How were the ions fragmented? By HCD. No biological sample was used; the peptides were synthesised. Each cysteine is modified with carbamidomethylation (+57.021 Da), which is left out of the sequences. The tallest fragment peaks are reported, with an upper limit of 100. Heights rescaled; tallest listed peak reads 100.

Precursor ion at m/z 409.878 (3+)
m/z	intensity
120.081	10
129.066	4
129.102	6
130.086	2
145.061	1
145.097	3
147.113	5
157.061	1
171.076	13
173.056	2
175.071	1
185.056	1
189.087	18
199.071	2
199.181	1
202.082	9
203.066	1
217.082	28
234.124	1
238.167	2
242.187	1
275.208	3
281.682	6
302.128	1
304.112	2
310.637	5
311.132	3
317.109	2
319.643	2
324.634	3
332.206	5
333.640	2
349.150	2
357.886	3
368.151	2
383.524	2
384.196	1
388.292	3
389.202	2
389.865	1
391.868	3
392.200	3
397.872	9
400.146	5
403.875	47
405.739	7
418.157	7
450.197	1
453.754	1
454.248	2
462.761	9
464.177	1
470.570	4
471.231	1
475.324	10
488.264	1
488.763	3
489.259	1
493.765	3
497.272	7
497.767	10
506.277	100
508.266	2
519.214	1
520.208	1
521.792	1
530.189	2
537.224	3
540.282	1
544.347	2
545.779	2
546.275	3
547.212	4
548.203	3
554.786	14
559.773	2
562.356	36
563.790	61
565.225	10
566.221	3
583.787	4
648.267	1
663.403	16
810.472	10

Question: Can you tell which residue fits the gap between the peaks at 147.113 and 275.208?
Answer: Subtraction gives 128.095, which matches the residue mass of lysine (K) (128.095).

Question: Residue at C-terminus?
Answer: K (lysine).

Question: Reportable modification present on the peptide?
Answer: No modification to report.

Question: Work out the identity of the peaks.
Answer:
- y1 +K, 147.113
- y2 +K, 275.208
- y3 +L, 388.292
- y4 +S, 475.324
- y4^2+, 238.167
- y5 +S, 562.356
- y5^2+, 281.682
- y6 +T, 663.403
- y6^2+, 332.206
- y7 +F, 810.472
- y7^2+, 405.739
- y8^2+ +N, 462.761
- y9^2+ +S, 506.277
- y10^2+ +D, 563.790
- b2 +TD, 217.082
- b3 +S, 304.112
- b4 +N, 418.157
- b5 +F, 565.225
- y1-H2O, 129.102
- y1-NH3, 130.086
- y5-H2O, 544.347
- y8-H2O^2+, 453.754
- y8-NH3^2+, 454.248
- y9-H2O^2+, 497.272
- y9-NH3^2+, 497.767
- y10-H2O^2+, 554.786
- b2-H2O, 199.071
- b4-H2O, 400.146
- b5-H2O, 547.212
- b5-NH3, 548.203
- b6-H2O, 648.267
- a2, 189.087
- precursor-H2O^3+, 403.875
- internal-SS-H2O, 157.061
- internal-SS, 175.071
- internal-DS-H2O, 185.056
- internal-SN, 202.082
- internal-DS, 203.066
- internal-LK, 242.187
- internal-DSN, 317.109
- internal-SNF, 349.150
- internal-TSSL, 389.202
- internal-SNFT, 450.197
- internal-DSNF, 464.177
- immonium F, 120.081

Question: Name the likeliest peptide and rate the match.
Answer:
#1 TDSNFTSSLKK, very high

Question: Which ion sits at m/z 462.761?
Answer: m/z 462.761 is y8^2+: the last 8 residues (NFTSSLKK), charge 2+.

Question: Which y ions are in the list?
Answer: y1, y2, y3, y4, y5, y6, y7, y8, y9 and y10.

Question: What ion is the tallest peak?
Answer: For m/z 506.277, the assignment is y9^2+: the last 9 residues (SNFTSSLKK), charge 2+.

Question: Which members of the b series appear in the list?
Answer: b2, b3, b4 and b5.